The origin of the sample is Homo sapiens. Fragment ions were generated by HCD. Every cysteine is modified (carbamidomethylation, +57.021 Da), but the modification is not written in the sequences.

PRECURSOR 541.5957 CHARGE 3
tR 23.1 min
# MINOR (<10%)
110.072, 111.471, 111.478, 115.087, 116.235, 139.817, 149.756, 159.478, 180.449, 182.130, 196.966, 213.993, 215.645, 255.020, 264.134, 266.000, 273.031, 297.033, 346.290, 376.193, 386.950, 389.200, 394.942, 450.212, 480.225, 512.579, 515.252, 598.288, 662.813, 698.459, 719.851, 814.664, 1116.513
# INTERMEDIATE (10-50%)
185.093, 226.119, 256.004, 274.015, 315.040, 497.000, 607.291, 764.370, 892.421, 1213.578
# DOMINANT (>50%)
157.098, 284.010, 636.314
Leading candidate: SPPQPSHQQPYNSR
Probability correct: 0.99
Monoisotopic mass: 1621.7597 Da
Mass error: +3.4 ppm
Species: Homo sapiens
Neutral mass: 1621.765 Da
Peak identities: 110.07 = imm. H | 157.10 = a2 | 185.09 = b2 | 226.12 = internal PQ | 264.13 = b3-H2O | 376.19 = y3 | 450.21 = internal QPSH | 515.25 = y8^2+ | 598.29 = y10-H2O^2+ | 607.29 = y10^2+ | 636.31 = y5 | 662.81 = y11-NH3^2+ | 719.85 = y12^2+ | 764.37 = y6 | 892.42 = y7 | 1116.51 = y9 | 1213.58 = y10